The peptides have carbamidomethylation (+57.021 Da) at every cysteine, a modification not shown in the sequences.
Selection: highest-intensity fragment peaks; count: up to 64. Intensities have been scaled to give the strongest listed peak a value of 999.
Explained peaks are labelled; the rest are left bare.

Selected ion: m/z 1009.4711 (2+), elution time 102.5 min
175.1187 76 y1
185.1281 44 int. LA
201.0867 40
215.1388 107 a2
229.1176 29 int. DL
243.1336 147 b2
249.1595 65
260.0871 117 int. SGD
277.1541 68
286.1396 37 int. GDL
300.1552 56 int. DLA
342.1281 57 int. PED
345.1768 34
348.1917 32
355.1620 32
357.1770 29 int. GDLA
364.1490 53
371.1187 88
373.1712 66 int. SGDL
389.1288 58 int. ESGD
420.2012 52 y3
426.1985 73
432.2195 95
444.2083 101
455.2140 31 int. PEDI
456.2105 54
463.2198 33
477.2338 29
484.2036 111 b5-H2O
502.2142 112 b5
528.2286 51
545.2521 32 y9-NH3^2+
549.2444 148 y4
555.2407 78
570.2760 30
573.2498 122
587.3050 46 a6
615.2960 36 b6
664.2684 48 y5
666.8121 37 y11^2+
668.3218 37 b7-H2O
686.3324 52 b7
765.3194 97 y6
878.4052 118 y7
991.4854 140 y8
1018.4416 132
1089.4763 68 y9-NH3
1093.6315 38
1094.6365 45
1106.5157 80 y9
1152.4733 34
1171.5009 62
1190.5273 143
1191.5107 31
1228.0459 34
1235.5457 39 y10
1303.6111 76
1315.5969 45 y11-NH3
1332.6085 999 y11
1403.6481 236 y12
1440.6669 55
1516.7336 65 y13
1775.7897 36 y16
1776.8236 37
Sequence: IESGDLAPEDILTDENMR
Confidence: very strong
Chemical formula: C83H136N22O34S | Precursor mass error: -1.7 ppm | Explained intensity: 66% | Backbone bonds with an ion: 13 of 17 | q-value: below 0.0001 | Protein: Thioesterase family protein (SPO2910, Q5LPD8) | Residues: 89-106 | Protein's organism: Ruegeria pomeroyi | Neutral mass: 2016.928 Da | Residues the ladder does not order: I1-E2, S3-D5, N16-M17

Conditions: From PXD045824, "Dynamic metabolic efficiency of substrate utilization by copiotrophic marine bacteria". The study covers Alteromonas macleodii and Ruegeria pomeroyi DSS-3. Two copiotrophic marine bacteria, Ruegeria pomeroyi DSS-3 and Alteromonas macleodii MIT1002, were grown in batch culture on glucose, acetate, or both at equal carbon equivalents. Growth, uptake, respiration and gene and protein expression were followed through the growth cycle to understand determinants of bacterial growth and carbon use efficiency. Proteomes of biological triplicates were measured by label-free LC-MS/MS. Proteolysis: trypsin. Instrument: Orbitrap Fusion.